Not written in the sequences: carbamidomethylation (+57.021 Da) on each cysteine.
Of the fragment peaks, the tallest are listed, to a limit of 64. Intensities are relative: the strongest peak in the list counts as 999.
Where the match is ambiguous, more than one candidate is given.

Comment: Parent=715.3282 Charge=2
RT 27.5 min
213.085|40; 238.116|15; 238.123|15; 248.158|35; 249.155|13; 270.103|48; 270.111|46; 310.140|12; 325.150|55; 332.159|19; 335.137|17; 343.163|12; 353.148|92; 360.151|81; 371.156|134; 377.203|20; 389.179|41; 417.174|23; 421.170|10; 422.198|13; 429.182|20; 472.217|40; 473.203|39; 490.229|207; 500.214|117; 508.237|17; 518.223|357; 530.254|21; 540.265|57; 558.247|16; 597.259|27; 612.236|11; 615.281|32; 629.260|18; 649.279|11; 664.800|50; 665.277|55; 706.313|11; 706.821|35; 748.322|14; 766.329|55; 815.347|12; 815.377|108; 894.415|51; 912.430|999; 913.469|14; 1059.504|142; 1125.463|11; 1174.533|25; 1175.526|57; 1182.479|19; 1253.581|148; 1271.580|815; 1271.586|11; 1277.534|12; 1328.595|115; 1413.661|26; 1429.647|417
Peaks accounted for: 248.16 (y2 +TK) | 377.20 (y3 +E) | 540.27 (y4 +Y) | 815.38 (y7 +TSS) | 912.43 (y8 +P) | 1059.50 (y9 +F) | 530.25 (y9^2) | 1174.53 (y10 +D) | 1271.58 (y11 +P) | 1328.60 (y12 +G) | 664.80 (y12^2) | 371.16 (b4) | 518.22 (b5 +F) | 615.28 (b6 +P) | 1182.48 (b11) | 894.42 (y8-H2O) | 1253.58 (y11-H2O) | 238.12 (b3-H2O) | 353.15 (b4-H2O) | 500.21 (b5-H2O) | 597.26 (b6-H2O) | 343.16 (a4) | 490.23 (a5) | 706.31 (precursor-H2O^2) | 706.82 (precursor-NH3^2) | 1429.65 (precursor) | 213.09 (int(PD)) | 270.11 (int(GPD)) | 417.17 (int(GPDF)) | 665.28 (int(PTSSYE))
Proposed peptide: TGPDFPTSSYETK
Confidence in the match: 99%
Not ruled out: n/a
Mods: none
Precursor error: +0.7 ppm
Explained intensity: 86%
Backbone bonds with an ion: 9 of 12
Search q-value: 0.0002
Protein match: TonB-dependent outer membrane receptor ChvT (chvT, A0A0H3CCA6)
Observed mass: 1428.642 Da
Order not shown by the fragments: T7-S9, T12-K13

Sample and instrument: Taxon: Caulobacter vibrioides NA1000. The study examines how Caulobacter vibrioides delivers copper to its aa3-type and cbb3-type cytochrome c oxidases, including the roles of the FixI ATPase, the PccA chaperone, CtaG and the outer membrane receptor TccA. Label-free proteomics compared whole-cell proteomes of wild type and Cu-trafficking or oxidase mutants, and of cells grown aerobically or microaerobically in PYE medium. Conditions of this sample: strain: NA1000; material: whole cells. Protease used: trypsin. MS used: timsTOF Pro.